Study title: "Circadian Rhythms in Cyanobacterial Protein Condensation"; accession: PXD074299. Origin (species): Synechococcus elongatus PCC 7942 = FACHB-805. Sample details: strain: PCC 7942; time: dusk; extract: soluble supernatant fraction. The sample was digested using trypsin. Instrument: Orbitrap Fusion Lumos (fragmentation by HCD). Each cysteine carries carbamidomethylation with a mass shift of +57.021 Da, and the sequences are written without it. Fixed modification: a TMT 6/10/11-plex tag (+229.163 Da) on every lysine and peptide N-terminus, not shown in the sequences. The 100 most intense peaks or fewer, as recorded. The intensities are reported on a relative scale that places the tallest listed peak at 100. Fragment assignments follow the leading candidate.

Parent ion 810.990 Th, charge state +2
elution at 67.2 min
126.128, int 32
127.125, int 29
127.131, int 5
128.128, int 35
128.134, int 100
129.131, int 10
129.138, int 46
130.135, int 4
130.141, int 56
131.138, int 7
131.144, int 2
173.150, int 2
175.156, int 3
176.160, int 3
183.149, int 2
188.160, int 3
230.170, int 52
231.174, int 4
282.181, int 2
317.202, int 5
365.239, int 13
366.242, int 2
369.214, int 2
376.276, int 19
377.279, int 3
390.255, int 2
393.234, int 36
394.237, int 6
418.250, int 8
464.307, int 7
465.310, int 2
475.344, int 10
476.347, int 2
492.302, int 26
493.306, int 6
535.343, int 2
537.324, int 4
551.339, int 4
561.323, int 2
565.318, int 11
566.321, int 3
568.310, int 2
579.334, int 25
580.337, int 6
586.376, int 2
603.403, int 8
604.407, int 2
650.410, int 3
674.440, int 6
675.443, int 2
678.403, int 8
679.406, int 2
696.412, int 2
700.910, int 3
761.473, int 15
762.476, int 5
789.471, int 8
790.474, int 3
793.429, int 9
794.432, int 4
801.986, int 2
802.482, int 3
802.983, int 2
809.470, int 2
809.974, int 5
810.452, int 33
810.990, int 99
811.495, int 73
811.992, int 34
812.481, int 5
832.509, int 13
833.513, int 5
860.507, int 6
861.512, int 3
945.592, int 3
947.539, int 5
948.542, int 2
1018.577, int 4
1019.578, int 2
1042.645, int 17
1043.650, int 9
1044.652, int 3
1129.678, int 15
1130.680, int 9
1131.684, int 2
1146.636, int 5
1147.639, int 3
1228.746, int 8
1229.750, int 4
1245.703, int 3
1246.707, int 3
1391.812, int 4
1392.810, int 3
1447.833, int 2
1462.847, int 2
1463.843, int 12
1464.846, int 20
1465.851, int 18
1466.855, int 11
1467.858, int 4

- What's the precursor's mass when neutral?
  Applying (m/z − 1.00728) × 2 yields 1619.965 Da.

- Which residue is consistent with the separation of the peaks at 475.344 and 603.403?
  Gap of 128.059 observed, consistent with residue mass 128.059 for glutamine (Q).

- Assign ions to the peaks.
  y1+ +K 376.28; y2+ +V 475.34; y3+ +Q 603.40; y4+ +A 674.44; y5+ +S 761.47; y6+ +A 832.51; y7+ +I 945.59; y8+ +P 1042.65; y9+ +S 1129.68; y10+ +V 1228.75; b1+ +Y 393.23; b2+ +V 492.30; b3+ +S 579.33; b5+ +PI 789.47; b6+ +A 860.51; b7+ +S 947.54; b8+ +A 1018.58; b9+ +Q 1146.64; b10+ +V 1245.70; y3-NH3+ 586.38; b3-H2O+ 561.32; a1+ 365.24; a2+ 464.31; a3+ 551.34; p-H2O++ 801.99; p-NH3++ 802.48; p++ 810.99; internal PIA 282.18; internal SPIA 369.21; internal PIASAQ 568.31; tag ion 230.17; tag reporter 126.13; tag reporter 127.13; tag reporter 127.13; tag reporter 128.13; tag reporter 128.13; tag reporter 129.13; tag reporter 129.14; tag reporter 130.14; tag reporter 130.14; tag reporter 131.14; tag reporter 131.14; tag ion 13C 231.17; a1+ 13C 366.24; y1+ 13C 377.28; b1+ 13C 394.24; a2+ 13C 465.31; y2+ 13C 476.35; b2+ 13C 493.31; b3+ 13C 580.34; y3+ 13C 604.41; y4+ 13C 675.44; y5+ 13C 762.48; b5+ 13C 790.47; p-NH3++ 13C 802.98; p++ 13C 811.50; p++ 13C2 811.99; p++ 13C3 812.48; y6+ 13C 833.51; b6+ 13C 861.51; b7+ 13C 948.54; b8+ 13C 1019.58; y8+ 13C 1043.65; y8+ 13C2 1044.65; y9+ 13C 1130.68; y9+ 13C2 1131.68; b9+ 13C 1147.64; y10+ 13C 1229.75; b10+ 13C 1246.71

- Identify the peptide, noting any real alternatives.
  YVSPIASAQVK
ID confidence: high